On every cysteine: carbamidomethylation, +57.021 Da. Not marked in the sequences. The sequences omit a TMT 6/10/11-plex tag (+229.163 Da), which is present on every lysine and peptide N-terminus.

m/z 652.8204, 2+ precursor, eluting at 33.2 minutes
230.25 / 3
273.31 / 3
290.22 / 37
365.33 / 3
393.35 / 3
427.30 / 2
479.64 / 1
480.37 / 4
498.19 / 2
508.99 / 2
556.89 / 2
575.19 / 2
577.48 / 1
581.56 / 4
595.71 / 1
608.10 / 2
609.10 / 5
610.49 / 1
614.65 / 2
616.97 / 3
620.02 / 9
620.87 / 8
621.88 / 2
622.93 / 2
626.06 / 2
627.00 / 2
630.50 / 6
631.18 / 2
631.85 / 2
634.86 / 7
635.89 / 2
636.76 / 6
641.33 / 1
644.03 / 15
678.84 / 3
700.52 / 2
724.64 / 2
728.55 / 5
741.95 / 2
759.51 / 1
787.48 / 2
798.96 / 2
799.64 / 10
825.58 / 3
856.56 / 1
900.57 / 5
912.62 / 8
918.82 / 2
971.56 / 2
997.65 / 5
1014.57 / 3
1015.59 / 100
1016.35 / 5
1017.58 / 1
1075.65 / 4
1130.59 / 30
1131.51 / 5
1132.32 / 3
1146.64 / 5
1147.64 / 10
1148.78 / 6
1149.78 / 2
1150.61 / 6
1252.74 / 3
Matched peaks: 1015.59 is b7, 290.22 is y2, 1130.59 is b8, 644.03 is precursor-H2O²⁺, 799.64 is b5, 912.62 is y8, 900.57 is b6, 997.65 is b7-H2O, 728.55 is b4, 1131.51 is b8+i, 581.56 is b3, 480.37 is b2, 825.58 is y7, 393.35 is b1, 365.33 is a1, 273.31 is y2-NH3, 700.52 is a4
Putative peptide: YSTFATDDR 0.99
Modified residues: only the fixed ones
Calculated monoisotopic mass: 1303.6247 Da
Precursor mass error: +1.2 ppm
Intensity explained: 63%
Bond coverage: 8 of 8
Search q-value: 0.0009
Protein match: Enoyl-CoA hydratase, mitochondrial (Echs1, Q8BH95)
Protein positions: 264-272
Species: Mus musculus
Residues whose order the peaks leave open: none

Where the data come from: The specimen is from Mus musculus. Sample conditions: strain: Diversity Outbred; material: heart; mixed in run: 10 mice of ages 6, 12 and 18 months, both sexes. Enzymatic digestion was performed using trypsin. Spectra from Orbitrap Fusion, fragmentation method CID. Fragment tolerance: 0.5 m/z.